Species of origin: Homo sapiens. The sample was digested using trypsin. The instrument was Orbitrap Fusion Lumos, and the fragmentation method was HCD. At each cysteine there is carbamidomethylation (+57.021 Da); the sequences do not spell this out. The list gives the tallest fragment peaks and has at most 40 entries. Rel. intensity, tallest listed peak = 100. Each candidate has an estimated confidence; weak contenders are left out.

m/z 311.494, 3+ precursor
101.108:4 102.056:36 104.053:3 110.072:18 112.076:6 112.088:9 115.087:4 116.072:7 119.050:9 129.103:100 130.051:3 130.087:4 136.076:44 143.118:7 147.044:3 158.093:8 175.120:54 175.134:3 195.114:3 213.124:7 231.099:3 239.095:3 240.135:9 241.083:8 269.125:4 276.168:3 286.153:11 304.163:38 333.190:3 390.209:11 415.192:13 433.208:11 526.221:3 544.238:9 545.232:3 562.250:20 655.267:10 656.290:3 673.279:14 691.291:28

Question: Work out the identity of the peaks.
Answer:
175.120  y1 +R
304.163  y2 +E
433.208  y3 +E
562.250  y4 +E
691.291  y5 +E
158.093  y1-NH3
286.153  y2-H2O
415.192  y3-H2O
544.238  y4-H2O
673.279  y5-H2O
101.108  K immonium
102.056  E immonium
112.088  R-NH3 immonium

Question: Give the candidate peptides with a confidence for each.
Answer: LKEEEER
Confidence in the match: probable, 85%
Alternative assignments: KELEEER (outside chance, 5%)
More than one sequence is compatible with the scan.